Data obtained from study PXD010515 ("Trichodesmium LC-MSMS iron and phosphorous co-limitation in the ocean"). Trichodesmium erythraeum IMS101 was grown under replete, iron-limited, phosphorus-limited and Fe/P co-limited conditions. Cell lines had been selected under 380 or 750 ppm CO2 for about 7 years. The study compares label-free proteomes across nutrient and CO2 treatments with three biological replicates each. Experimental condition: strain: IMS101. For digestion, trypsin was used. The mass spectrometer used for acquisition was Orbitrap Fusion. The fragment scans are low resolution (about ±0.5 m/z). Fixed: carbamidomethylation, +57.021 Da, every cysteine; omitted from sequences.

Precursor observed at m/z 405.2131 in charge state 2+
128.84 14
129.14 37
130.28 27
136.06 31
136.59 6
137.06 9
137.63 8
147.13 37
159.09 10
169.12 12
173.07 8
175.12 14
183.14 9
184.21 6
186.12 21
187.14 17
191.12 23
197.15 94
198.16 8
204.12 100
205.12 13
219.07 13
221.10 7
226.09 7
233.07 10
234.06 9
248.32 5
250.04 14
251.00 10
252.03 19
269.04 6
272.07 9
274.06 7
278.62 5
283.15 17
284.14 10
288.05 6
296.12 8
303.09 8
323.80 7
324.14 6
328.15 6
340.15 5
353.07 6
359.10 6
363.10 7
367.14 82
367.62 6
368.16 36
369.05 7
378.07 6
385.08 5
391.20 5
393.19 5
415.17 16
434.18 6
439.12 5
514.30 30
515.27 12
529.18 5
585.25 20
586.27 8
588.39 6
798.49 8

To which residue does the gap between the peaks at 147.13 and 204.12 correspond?
The match is glycine (G): gap 56.99, residue mass 57.02.

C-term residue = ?
Lysine, K.

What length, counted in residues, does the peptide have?
Residues: 7.

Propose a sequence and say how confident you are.
[-17.0265]-QIAFYGK (secure, 99%)

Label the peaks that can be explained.
y1-18 129.14, immonium Y 136.06, y1 147.13, y2-18 186.12, a2 197.15, y2 204.12, b3 296.12, y3 367.14, y4 514.30, y4 M+1 515.27, y5 585.25, y5 M+1 586.27, b5-18 588.39

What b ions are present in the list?
b3.